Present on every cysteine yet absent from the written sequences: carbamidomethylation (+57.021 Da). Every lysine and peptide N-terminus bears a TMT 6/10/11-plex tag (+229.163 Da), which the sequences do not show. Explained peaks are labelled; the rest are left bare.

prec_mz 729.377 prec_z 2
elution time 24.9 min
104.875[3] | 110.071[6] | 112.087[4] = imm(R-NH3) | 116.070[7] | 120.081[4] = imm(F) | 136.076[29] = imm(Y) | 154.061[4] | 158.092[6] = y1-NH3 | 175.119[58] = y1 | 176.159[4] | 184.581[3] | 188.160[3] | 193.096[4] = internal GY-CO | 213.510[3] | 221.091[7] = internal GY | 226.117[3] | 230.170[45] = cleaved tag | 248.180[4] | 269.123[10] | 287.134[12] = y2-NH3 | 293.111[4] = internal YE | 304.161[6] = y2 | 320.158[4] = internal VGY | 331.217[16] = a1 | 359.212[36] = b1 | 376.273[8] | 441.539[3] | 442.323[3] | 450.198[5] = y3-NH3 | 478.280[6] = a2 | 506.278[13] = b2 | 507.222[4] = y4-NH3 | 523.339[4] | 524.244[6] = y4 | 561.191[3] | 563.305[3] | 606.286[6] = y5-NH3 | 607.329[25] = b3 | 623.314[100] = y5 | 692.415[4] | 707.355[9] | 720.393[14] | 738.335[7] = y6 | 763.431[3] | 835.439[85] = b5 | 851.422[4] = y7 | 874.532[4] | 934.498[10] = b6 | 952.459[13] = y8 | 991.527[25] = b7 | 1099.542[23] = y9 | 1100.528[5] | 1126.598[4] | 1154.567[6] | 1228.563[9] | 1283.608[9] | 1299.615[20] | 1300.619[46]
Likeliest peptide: EFTIDVGYER, probability 99%
Mods: only the fixed ones
Elemental formula: C63[13C]4H101N14[15N]O21
Calculated mass: 1456.7401 Da
Bond coverage: 9 of 9
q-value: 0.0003
From protein: Actin-related protein 3 (ACTR3, Q90WD0)
Position in protein: 266-275
Residues whose order the peaks leave open: none

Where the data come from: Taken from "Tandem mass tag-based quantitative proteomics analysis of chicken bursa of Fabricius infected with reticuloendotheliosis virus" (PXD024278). Sample species: Gallus gallus. Sample details: strain: specific-pathogen-free chicken; material: bursa of Fabricius; fraction: 5. Proteolysis: trypsin. Data were collected with HCD fragmentation on Q Exactive Plus.